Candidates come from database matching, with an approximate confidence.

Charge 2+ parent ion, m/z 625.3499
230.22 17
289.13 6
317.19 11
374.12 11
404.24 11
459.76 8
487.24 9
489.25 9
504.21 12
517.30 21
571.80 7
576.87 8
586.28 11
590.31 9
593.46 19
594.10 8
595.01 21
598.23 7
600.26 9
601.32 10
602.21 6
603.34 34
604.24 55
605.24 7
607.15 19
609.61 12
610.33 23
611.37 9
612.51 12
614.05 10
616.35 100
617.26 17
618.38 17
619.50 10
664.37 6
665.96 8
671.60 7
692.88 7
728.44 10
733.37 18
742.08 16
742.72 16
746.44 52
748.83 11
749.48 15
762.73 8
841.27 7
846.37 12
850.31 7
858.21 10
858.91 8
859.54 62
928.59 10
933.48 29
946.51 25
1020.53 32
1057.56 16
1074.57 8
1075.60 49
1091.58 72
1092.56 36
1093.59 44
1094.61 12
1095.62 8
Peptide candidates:
1) (+229.16)-SSITQLSER, probability 99%
Modified residues: a TMT 6/10/11-plex tag on the N-terminus; Formula: C49[13C]4H93N14[15N]O19; Monoisotopic mass: 1248.6877 Da; Precursor error: -1.9 ppm; Matched intensity: 43%; Bonds covered: 8 of 8; Observed mass: 1248.685 Da; Order not shown by the fragments: none
Interpreted peaks: 289.13 a1; 317.19 b1; 374.12 y3-NH3; 404.24 b2; 487.24 y4-NH3; 489.25 a3; 504.21 y4; 517.30 b3; 600.26 b4-H2O; 616.35 precursor-H2O²⁺; 618.38 b4; 728.44 b5-H2O; 733.37 y6; 746.44 b5; 846.37 y7; 859.54 b6; 928.59 b7-H2O; 933.48 y8; 946.51 b7; 1057.56 b8-H2O; 1075.60 b8

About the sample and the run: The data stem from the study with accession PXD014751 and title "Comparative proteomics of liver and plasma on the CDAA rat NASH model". The biological source of the sample is Rattus norvegicus. Proteins were proteolysed with trypsin. Fragment spectra were generated by CID and measured on Orbitrap Fusion Lumos. Expect fragment mass errors of up to 0.5 m/z.